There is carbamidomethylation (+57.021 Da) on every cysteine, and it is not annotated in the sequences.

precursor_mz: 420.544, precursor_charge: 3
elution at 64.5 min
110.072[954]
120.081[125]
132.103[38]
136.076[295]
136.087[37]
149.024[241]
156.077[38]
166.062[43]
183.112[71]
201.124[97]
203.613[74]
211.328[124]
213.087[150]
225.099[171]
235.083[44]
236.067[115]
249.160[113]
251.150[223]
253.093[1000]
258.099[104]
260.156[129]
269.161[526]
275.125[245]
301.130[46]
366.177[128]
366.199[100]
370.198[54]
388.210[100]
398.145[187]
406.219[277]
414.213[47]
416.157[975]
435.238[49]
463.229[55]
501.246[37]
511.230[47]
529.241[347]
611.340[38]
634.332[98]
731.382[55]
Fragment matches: {"y1": 132.103, "y2": 269.161, "y3": 406.219, "y3++": 203.613, "y4++": 260.156, "y5": 634.332, "y6": 731.382, "y6++": 366.199, "b2": 253.093, "b3": 416.157, "b4": 529.241, "y2-H2O": 251.150, "y3-H2O": 388.210, "b2-H2O": 235.083, "b3-H2O": 398.145, "b4-H2O": 511.230, "a2": 225.099, "a4": 501.246, "int(PD)": 213.087, "int(HH)": 275.125, "int(HY)": 301.130, "int(DLH)": 366.177, "int(HYL)": 414.213, "int(PDLH)": 463.229, "imm. H": 110.072, "imm. Y": 136.076}
Interpretation: DHYLPDLHHL
How sure: confident
Explained intensity: 84%; Cleavages seen: 8 of 9; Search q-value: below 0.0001; Protein match: Laminin subunit alpha-5 (LAMA5, O15230); Neutral mass: 1258.610 Da; Residues whose order the peaks leave open: D1-H2

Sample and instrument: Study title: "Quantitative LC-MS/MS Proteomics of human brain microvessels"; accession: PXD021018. The specimen is from Homo sapiens. The sample: material: brain microvessels; extract: tryptic peptides (FASP). Proteins were proteolysed with trypsin. Run on Q Exactive HF, fragmented with HCD.